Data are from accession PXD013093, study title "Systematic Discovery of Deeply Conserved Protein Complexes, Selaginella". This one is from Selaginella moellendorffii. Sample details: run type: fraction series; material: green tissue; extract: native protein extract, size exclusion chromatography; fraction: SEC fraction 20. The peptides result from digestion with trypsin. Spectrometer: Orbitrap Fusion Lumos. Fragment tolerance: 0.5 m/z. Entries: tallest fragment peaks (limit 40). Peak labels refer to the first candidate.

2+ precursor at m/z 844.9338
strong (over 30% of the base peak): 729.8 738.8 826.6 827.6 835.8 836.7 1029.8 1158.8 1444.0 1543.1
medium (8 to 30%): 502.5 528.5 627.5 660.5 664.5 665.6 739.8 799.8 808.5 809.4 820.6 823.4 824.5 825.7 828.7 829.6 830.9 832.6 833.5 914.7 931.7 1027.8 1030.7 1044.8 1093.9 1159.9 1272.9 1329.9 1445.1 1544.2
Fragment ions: y6 = 660.5, y8 = 931.7, y9 = 1044.8, b8 = 914.7, b9 = 1029.8, b10 = 1158.8, b11 = 1272.9, b12 = 1329.9, b13 = 1444.0, b14 = 1543.1, y9-NH3 = 1027.8, b5-H2O = 528.5, b6-H2O = 627.5, prec-H2O++ = 835.8, b9 iso1 = 1030.7, b10 iso1 = 1159.9, b13 iso1 = 1445.1, b14 iso1 = 1544.2
Best match: [Gln->pyro-Glu]-QVAYTVIRDENGNVK [99%]
Molecular formula: C73H117N21O25
Calculated monoisotopic mass: 1687.8529 Da
Precursor error: +0.1 ppm
Intensity explained: 42%
Observed mass: 1687.853 Da